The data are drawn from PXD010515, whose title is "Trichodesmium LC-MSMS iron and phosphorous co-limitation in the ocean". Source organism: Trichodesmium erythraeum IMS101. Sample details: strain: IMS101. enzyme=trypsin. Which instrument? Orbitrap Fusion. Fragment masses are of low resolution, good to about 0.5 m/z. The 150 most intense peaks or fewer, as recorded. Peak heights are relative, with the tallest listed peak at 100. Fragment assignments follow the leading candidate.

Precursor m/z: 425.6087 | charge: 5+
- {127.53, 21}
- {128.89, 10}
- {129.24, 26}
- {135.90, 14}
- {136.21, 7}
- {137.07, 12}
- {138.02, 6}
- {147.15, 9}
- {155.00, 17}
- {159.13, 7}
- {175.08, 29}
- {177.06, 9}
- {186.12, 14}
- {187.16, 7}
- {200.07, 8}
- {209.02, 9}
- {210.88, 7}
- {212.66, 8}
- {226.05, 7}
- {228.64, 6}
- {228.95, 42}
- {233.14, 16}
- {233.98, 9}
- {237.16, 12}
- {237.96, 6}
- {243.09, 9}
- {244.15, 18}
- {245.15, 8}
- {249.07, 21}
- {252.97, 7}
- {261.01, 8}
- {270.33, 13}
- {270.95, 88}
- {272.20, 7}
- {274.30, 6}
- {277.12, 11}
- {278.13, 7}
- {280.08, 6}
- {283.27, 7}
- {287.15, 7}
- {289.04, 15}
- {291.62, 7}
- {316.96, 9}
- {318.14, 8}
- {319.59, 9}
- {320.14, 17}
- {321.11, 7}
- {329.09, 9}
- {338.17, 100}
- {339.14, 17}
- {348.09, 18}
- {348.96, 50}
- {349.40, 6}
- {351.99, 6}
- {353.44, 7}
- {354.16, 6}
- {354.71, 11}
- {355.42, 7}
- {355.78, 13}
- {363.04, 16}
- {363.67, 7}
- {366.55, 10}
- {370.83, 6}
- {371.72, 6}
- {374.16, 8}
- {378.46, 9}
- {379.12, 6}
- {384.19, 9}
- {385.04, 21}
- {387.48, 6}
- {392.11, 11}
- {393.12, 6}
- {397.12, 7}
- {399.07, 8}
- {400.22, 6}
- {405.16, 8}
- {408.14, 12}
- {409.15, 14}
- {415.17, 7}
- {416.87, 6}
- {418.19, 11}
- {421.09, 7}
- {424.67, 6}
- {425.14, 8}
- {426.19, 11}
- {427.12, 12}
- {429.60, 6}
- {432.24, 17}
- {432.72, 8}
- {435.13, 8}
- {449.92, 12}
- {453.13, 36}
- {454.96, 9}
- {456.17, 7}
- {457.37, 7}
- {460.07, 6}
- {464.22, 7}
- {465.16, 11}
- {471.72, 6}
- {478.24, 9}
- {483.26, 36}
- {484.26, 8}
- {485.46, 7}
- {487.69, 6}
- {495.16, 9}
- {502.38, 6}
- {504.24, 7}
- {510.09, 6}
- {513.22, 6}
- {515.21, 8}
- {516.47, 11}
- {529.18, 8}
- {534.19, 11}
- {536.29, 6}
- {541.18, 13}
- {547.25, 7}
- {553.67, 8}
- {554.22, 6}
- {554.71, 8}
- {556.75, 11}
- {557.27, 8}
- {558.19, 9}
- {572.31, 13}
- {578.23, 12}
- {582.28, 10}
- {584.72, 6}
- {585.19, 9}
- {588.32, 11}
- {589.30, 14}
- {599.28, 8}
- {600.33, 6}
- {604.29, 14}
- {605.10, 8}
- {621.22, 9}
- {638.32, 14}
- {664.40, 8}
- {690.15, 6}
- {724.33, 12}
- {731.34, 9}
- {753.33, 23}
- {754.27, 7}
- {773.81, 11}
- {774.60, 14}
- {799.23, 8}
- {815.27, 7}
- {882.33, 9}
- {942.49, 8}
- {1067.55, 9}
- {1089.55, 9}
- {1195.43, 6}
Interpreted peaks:
y1 175.08
y2 338.17
y3 453.13
y5 638.32
y6 753.33
y7 882.33
y9 1067.55
y9^2+ 534.19
y12^2+ 724.33
y12^3+ 483.26
y13^2+ 773.81
b4 465.16
b5 578.23
b9^2+ 529.18
a2 177.06
y2-H2O or y5^2+ 320.14
y6 iso1 754.27
Rank 1: FGPYIVHDQGKEDGKDYR (prob. 0.99)
Elemental formula: C95H138N26O30; Calculated monoisotopic mass: 2123.0072 Da; Mass error: -0.0 ppm; Cleavages seen: 10 of 17; Protein: DNA topoisomerase 1 (topA, Q11AC4); Position in protein: 746-763; Taxon: Trichodesmium erythraeum; Order taken from the database: F1-Y4, H7-Q9, G10-K11, G14-K15